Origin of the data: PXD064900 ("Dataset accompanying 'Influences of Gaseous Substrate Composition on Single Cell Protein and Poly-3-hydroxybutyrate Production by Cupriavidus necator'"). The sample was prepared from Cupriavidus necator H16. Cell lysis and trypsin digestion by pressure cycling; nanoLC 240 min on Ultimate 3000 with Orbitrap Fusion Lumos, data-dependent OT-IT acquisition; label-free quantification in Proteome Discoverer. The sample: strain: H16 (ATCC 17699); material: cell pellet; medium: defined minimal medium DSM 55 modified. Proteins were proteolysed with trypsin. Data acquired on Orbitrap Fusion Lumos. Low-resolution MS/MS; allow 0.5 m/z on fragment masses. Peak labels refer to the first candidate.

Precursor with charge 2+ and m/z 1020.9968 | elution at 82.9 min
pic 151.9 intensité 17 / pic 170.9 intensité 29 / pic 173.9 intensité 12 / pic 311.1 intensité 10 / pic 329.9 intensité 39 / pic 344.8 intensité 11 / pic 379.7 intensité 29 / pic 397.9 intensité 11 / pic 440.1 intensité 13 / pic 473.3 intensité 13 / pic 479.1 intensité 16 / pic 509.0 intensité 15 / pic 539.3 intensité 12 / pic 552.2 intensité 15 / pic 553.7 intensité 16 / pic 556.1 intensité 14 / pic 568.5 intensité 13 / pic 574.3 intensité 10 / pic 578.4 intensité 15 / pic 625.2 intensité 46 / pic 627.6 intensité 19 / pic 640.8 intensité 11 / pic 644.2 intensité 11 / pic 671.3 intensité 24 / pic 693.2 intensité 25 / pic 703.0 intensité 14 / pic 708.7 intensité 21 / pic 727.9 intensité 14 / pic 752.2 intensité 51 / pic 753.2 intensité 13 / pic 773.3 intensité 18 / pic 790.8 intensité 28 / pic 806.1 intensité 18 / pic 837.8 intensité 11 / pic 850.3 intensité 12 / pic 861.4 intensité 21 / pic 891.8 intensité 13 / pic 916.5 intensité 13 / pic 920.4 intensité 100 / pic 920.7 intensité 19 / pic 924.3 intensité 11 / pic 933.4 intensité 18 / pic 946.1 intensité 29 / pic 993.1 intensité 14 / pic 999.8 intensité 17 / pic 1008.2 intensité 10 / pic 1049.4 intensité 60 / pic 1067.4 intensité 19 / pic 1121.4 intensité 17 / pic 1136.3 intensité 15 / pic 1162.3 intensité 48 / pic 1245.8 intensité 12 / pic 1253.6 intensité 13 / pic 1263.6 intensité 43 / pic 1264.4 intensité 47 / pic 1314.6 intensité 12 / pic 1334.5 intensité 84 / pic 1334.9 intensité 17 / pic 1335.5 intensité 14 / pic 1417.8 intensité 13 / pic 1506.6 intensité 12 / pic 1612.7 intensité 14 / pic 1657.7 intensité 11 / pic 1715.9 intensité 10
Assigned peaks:
| m/z | ion |
|---|---|
| 752.2 | y6 |
| 920.4 | y8 +PA |
| 1049.4 | y9 +E |
| 1162.3 | y10 +L |
| 1263.6 | y11 +T |
| 1334.5 | y12 +A |
| 1506.6 | y14 +TA |
| 1121.4 | b12 |
| 170.9 | b2-H2O |
| 861.4 | b10-H2O |
| 753.2 | y6 iso1 |
Possible sequences:
* TSTSGTTAATLEPAPPGYYR, 0.90
Modifications: none; Error: -0.5 ppm; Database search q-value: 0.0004; Precursor neutral mass: 2039.979 Da; Order not shown by the fragments: T1-T6, T7-A8, P13-A14, P15-R20